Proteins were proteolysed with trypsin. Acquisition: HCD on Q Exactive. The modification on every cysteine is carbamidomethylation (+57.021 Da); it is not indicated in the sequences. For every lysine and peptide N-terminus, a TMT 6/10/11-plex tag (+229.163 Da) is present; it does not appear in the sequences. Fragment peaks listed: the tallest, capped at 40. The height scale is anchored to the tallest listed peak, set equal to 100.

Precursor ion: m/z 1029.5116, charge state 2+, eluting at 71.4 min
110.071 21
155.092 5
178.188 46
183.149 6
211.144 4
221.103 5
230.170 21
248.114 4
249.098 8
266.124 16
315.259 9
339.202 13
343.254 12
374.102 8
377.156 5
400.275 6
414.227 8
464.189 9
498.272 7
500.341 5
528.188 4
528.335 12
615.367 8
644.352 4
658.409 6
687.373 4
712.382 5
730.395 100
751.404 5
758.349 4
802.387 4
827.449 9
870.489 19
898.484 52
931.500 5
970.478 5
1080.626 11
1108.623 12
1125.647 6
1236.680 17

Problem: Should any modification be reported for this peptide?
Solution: Yes. Modification entry: oxidation on M13.

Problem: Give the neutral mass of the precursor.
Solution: From (m/z − 1.00728) × 2 we get 2057.009 Da.

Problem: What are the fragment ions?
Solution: 730.395 b5, 898.484 b7, 110.071 H immonium, 230.170 intact tag, 870.489 a7, 1236.680 b10, 266.124 int. QH, 339.202 int. PLQ, 343.254 b1, 528.335 b3, 1108.623 b9, 1080.626 a9, 315.259 a1, 827.449 b6, 615.367 b4, 400.275 b2, 183.149 int. PL-CO, 751.404 b12 2+, 712.382 b5-H2O, 500.341 a3, 758.349 y6-CH4SO, 687.373 b11 2+, 528.188 int. HQM[+15.9949]D, 644.352 int. PAPLQH, 211.144 int. PL

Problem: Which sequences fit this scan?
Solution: LGQSDPAPLQHQM[+15.9949]DIY
Confidence: 0.99

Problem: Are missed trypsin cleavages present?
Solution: Missed sites: 0.

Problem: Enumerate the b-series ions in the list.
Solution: b1, b2, b3, b4, b5, b6, b7, b9, b10, b11 and b12.

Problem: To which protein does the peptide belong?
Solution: Transketolase (TKT, P29401), residues 187 to 202.

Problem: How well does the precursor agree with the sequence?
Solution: Compared with the calculated m/z (1029.5118), the error amounts to -0.2 ppm.